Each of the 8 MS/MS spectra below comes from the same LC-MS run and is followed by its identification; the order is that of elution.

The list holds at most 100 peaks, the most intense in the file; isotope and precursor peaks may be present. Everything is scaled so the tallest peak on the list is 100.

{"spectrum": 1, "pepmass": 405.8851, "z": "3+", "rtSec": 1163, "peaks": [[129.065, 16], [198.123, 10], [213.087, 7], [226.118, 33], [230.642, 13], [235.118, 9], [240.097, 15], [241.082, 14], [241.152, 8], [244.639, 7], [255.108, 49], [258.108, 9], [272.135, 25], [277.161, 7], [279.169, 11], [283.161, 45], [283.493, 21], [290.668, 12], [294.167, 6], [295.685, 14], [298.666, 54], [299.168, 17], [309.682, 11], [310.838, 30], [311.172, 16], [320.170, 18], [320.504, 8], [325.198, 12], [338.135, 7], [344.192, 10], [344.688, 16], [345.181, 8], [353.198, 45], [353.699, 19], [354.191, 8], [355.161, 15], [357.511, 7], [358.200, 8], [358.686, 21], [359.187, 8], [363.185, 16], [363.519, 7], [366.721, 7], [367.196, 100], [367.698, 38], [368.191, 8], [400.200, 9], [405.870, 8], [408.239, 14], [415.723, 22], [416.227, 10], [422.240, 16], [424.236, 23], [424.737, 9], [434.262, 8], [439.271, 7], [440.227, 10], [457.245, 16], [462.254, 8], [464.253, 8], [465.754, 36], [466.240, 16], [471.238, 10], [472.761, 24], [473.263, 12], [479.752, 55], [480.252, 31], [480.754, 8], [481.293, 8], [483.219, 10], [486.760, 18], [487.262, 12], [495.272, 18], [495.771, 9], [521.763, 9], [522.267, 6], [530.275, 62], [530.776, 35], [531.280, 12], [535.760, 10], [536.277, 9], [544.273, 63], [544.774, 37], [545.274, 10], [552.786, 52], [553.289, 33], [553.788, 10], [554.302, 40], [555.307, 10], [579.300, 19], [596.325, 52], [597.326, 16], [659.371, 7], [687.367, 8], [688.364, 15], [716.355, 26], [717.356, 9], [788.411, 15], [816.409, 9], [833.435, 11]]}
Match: AGQISASVAQQR
Probability correct: 0.85
Alternatives: nothing close
Fragment assignments: 688.36 y(6), 344.69 y(6)++, 129.07 b(2), 457.25 b(5), 240.10 b(3)-NH3, 400.20 parent-NH3+++

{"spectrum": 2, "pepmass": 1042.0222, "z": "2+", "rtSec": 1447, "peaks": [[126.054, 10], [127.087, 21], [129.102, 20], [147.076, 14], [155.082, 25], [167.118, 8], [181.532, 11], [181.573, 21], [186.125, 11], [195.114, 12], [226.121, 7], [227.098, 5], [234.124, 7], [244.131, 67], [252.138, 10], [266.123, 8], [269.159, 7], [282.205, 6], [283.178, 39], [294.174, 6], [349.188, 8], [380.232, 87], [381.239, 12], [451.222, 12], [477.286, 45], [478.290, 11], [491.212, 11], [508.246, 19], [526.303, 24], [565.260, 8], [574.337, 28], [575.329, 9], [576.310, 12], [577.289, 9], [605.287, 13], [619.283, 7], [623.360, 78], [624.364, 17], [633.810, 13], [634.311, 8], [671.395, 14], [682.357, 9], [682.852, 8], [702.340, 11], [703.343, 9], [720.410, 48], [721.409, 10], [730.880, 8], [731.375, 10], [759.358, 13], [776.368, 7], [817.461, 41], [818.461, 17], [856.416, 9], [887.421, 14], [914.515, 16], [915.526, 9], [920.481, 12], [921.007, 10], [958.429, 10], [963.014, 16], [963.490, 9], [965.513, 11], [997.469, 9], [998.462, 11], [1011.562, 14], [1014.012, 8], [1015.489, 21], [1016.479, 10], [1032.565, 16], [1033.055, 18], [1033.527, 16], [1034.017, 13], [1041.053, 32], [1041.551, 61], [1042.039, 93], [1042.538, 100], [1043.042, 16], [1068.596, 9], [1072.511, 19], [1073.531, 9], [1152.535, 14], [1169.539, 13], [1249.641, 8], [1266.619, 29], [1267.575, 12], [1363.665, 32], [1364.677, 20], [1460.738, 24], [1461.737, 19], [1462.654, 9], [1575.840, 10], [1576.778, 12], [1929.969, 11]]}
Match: GPPQQGGHQQGPPPPPPGKPQ
Probability correct: 0.99
Alternatives: nothing close
Fragment assignments: 147.08 y(1), 244.13 y(2), 526.30 y(5), 623.36 y(6), 720.41 y(7), 817.46 y(8), 914.52 y(9), 1011.56 y(10), 1068.60 y(11), 731.38 y(14)++, 1575.84 y(16), 155.08 b(2), 252.14 b(3), 508.25 b(5), 759.36 b(8), 887.42 b(9), 1015.49 b(10), 1072.51 b(11), 1169.54 b(12), 1266.62 b(13), 633.81 b(13)++, 1363.67 b(14), 1460.74 b(15), 856.42 b(18)++, 920.48 b(19)++, 226.12 y(2)-H2O, 227.10 y(2)-NH3, 234.12 b(3)-H2O, 997.47 b(10)-H2O, 998.46 b(10)-NH3, 1152.54 b(12)-NH3, 127.09 a(2), 1033.53 parent-NH3++, 1042.04 parent++, 167.12 int(PP-CO), 186.13 int(GK), 195.11 int(PP), 283.18 int(PGK), 349.19 int(GPPP), 380.23 int(PPGK), 477.29 int(PPPGK), 574.34 int(PPPPGK), 605.29 int(PQQGGH), 478.29 int(PPPGK) isotope, 624.36 y(6) isotope, 634.31 b(13)++ isotope, 721.41 y(7) isotope, 818.46 y(8) isotope, 915.53 y(9) isotope, 1042.54 parent++ isotope, 1043.04 parent++ 2nd isotope, 1364.68 b(14) isotope, 1461.74 b(15) isotope

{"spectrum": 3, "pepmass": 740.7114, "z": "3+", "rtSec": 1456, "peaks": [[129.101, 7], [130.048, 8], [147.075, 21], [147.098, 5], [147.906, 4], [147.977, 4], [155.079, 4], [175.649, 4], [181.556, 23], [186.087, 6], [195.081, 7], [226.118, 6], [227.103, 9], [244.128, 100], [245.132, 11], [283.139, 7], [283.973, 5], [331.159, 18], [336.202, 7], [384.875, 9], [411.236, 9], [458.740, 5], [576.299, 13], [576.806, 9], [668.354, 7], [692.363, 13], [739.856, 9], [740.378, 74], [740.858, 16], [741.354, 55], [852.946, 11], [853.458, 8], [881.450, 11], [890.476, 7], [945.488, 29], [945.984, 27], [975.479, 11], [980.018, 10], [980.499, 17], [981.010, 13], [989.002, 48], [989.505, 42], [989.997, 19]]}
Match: KPQGPPPQGGRPQGPPQGQSPQ
Probability correct: 0.90
Alternatives: nothing close
Fragment assignments: 147.08 y(1), 244.13 y(2), 331.16 y(3), 411.24 b(4), 852.95 b(17)++, 881.45 b(18)++, 945.49 b(19)++, 989.00 b(20)++, 130.05 y(1)-NH3, 226.12 y(2)-H2O, 227.10 y(2)-NH3, 336.20 b(3)-H2O, 980.50 b(20)-NH3++, 155.08 int(GP), 186.09 int(QG), 283.14 int(PQG), 245.13 y(2) isotope, 945.98 b(19)++ isotope, 989.51 b(20)++ isotope

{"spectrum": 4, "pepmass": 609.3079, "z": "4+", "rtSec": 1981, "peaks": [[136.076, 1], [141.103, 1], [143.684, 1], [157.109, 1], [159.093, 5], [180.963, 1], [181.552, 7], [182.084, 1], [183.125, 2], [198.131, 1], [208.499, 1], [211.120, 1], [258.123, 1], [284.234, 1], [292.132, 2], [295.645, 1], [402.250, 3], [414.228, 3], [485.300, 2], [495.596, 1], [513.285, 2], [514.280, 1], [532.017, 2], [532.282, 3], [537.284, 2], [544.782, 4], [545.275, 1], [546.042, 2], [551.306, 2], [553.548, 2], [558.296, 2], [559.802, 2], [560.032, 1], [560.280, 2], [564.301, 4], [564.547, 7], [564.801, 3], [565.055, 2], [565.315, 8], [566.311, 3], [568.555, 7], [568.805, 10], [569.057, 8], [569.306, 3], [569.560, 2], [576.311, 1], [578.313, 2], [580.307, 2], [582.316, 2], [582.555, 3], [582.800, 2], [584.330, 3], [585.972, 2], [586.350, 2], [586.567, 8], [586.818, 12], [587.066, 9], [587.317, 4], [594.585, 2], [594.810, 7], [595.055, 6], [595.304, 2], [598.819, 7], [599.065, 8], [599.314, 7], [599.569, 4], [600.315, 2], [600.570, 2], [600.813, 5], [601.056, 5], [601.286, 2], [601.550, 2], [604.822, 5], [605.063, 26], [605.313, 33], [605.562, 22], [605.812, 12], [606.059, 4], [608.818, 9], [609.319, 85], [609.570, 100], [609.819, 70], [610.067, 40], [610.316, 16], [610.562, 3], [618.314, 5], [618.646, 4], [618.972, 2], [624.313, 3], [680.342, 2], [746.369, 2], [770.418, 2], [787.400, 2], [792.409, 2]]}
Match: RAWVAWRNRC(cam)QNRDVRQY
Probability correct: 0.90
Alternatives: nothing close
Fragment assignments: 182.08 y(1), 565.32 y(4), 680.34 y(5), 414.23 b(3), 513.29 b(4), 584.33 b(5), 770.42 b(6), 598.82 b(9)++, 495.60 b(11)+++, 292.13 y(2)-H2O, 211.12 b(2)-NH3, 566.31 b(5)-H2O, 485.30 a(4), 604.82 parent-H2O++++, 605.06 parent-NH3++++, 609.32 parent++++, 136.08 Imm-Y, 159.09 Imm-W, 605.31 parent-NH3++++ isotope, 605.56 parent-NH3++++ 2nd isotope, 605.81 parent-NH3++++ 3rd isotope, 609.57 parent++++ isotope, 609.82 parent++++ 2nd isotope, 610.07 parent++++ 3rd isotope

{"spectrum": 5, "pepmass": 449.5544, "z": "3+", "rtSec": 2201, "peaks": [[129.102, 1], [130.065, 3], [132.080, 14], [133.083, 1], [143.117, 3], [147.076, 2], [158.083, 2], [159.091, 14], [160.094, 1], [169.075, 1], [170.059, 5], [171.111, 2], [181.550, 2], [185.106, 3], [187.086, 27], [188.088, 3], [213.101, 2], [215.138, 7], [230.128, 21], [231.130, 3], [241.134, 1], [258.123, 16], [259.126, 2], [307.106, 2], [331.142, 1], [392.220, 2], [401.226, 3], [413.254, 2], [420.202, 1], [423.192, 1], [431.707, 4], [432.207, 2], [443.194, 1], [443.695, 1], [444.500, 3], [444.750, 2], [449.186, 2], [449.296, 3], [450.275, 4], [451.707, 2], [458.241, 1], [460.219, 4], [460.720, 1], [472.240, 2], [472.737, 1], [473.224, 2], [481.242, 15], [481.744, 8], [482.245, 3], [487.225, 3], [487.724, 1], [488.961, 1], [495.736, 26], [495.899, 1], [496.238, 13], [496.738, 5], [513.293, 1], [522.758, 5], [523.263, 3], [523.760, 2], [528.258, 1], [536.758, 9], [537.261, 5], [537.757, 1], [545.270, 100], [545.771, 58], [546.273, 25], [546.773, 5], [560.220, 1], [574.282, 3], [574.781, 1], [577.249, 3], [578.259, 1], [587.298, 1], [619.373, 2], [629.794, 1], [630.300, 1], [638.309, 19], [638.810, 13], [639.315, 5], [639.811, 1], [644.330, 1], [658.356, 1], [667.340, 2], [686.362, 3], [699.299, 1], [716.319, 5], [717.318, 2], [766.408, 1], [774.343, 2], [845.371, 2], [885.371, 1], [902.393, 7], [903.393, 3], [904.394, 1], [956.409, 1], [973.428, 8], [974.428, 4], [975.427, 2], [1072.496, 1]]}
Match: AWVAWRNRC(cam)Q
Probability correct: 0.99
Alternatives: nothing close
Fragment assignments: 147.08 y(1), 307.11 y(2), 577.25 y(4), 460.22 y(6)++, 495.74 y(7)++, 545.27 y(8)++, 638.31 y(9)++, 258.12 b(2), 560.22 y(4)-NH3, 716.32 y(5)-NH3, 902.39 y(6)-NH3, 451.71 y(6)-NH3++, 487.23 y(7)-NH3++, 536.76 y(8)-NH3++, 629.79 y(9)-NH3++, 230.13 a(2), 143.12 int(VA-CO), 171.11 int(VA), 513.29 int(VAWR), 159.09 Imm-W, 160.09 Imm-W isotope, 231.13 a(2) isotope, 259.13 b(2) isotope, 460.72 y(6)++ isotope, 487.72 y(7)-NH3++ isotope, 496.24 y(7)++ isotope, 496.74 y(7)++ 2nd isotope, 537.26 y(8)-NH3++ isotope, 545.77 y(8)++ isotope, 546.27 y(8)++ 2nd isotope, 546.77 y(8)++ 3rd isotope, 630.30 y(9)-NH3++ isotope, 638.81 y(9)++ isotope, 639.32 y(9)++ 2nd isotope, 639.81 y(9)++ 3rd isotope, 717.32 y(5)-NH3 isotope, 903.39 y(6)-NH3 isotope, 904.39 y(6)-NH3 2nd isotope

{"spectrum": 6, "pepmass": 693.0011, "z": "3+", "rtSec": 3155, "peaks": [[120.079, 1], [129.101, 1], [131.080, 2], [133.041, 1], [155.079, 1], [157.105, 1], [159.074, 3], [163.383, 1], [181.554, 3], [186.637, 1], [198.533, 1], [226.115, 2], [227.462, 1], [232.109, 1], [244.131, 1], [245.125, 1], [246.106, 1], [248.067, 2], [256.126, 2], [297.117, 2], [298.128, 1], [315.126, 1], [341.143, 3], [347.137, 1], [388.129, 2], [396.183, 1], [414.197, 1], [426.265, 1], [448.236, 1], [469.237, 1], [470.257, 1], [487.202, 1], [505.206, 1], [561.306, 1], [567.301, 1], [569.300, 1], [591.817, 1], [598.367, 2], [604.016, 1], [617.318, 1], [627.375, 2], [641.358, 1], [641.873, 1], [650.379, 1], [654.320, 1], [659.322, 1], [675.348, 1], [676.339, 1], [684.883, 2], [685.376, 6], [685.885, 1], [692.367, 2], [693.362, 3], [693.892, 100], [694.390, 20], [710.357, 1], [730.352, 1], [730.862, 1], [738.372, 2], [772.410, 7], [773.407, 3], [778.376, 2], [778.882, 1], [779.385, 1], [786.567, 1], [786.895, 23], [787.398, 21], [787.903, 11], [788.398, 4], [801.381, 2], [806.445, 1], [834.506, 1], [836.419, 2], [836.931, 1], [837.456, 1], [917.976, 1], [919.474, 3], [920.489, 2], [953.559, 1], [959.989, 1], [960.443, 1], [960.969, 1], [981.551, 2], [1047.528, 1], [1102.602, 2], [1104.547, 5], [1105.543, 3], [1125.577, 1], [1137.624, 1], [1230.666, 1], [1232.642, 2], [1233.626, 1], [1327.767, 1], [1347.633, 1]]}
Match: SASC(cam)VPGADKGQFPNLC(cam)RL
Probability correct: 0.99
Alternatives: nothing close
Fragment assignments: 448.24 y(3), 561.31 y(4), 675.35 y(5), 772.41 y(6), 919.47 y(7), 1047.53 y(8), 1104.55 y(9), 1232.64 y(10), 738.37 y(13)++, 786.90 y(14)++, 836.42 y(15)++, 159.07 b(2), 246.11 b(3), 505.21 b(5), 778.38 y(14)-NH3++, 388.13 b(4)-H2O, 487.20 b(5)-H2O, 131.08 a(2), 155.08 int(PG), 226.12 int(PGA), 245.13 int(FP), 248.07 int(SC(cam)), 341.14 int(PGAD), 347.14 int(SC(cam)V), 469.24 int(PGADK), 120.08 Imm-F, 133.04 Imm-C(cam), 773.41 y(6) isotope, 778.88 y(14)-NH3++ isotope, 779.39 y(14)-NH3++ 2nd isotope, 787.40 y(14)++ isotope, 787.90 y(14)++ 2nd isotope, 788.40 y(14)++ 3rd isotope, 1105.54 y(9) isotope

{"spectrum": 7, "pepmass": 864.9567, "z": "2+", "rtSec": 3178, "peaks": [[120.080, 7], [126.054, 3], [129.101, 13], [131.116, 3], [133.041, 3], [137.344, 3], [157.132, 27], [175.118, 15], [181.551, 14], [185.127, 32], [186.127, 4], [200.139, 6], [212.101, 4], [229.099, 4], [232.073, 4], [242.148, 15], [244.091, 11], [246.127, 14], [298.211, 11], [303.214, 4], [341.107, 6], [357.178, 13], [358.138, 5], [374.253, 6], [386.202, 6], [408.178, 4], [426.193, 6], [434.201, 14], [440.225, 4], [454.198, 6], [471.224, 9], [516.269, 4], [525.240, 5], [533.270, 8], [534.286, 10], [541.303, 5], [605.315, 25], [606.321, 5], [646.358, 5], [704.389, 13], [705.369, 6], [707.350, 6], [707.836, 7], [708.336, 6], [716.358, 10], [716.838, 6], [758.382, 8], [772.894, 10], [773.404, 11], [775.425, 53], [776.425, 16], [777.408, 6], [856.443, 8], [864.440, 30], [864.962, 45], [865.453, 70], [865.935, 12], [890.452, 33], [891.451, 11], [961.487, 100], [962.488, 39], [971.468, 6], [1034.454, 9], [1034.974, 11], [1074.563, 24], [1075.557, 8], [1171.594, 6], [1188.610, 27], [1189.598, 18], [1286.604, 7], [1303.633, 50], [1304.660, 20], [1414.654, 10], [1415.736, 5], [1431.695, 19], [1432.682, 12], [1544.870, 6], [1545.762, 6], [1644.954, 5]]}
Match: ALLQDNIADAVAC(cam)AKR
Probability correct: 0.99
Alternatives: nothing close
Fragment assignments: 175.12 y(1), 303.21 y(2), 374.25 y(3), 534.29 y(4), 605.32 y(5), 704.39 y(6), 775.43 y(7), 890.45 y(8), 961.49 y(9), 1074.56 y(10), 1188.61 y(11), 1303.63 y(12), 1431.70 y(13), 716.36 y(13)++, 772.89 y(14)++, 185.13 b(2), 298.21 b(3), 541.30 b(5), 516.27 y(4)-H2O, 758.38 y(7)-NH3, 1171.59 y(11)-NH3, 1286.60 y(12)-NH3, 1414.65 y(13)-NH3, 707.35 y(13)-H2O++, 707.84 y(13)-NH3++, 157.13 a(2), 856.44 parent-NH3++, 200.14 int(AK), 232.07 int(AC(cam)), 242.15 int(LQ), 244.09 int(QD), 357.18 int(LQD), 133.04 Imm-C(cam), 606.32 y(5) isotope, 708.34 y(13)-NH3++ isotope, 776.43 y(7) isotope, 891.45 y(8) isotope, 962.49 y(9) isotope

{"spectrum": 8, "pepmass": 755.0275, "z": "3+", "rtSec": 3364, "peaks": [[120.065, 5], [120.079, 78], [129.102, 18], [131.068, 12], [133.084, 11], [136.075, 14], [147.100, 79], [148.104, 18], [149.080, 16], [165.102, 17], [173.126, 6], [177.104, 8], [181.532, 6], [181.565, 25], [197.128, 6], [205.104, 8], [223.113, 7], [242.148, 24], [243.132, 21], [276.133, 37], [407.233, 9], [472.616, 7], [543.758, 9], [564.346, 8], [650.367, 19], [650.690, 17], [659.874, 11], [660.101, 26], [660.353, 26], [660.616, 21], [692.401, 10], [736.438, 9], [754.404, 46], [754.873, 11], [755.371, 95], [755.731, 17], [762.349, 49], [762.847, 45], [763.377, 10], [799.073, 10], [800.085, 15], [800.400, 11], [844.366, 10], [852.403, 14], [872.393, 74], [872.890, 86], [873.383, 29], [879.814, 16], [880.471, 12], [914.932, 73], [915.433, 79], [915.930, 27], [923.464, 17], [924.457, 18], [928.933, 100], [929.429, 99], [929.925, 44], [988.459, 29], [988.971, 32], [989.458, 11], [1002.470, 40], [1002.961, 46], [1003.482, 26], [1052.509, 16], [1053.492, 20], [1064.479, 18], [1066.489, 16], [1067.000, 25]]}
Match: TRATNYNAGDRSTDYGIFQI
Probability correct: 0.90
Alternatives: nothing close
Fragment assignments: 407.23 y(3), 165.10 b(3)++, 1064.48 b(10), 762.35 b(14)++, 872.39 b(16)++, 928.93 b(17)++, 1002.47 b(18)++, 1066.49 b(19)++, 243.13 y(2)-NH3, 120.08 Imm-F, 136.08 Imm-Y, 762.85 b(14)++ isotope, 872.89 b(16)++ isotope, 873.38 b(16)++ 2nd isotope, 929.43 b(17)++ isotope, 929.93 b(17)++ 2nd isotope

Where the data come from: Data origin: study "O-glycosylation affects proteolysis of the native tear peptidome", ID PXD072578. Source organism: Homo sapiens. Sample details: material: tear fluid; extract: endogenous peptides (10 kDa filtrate). These are peptides measured without any protease digest. How were the spectra acquired? On Orbitrap Eclipse, using HCD.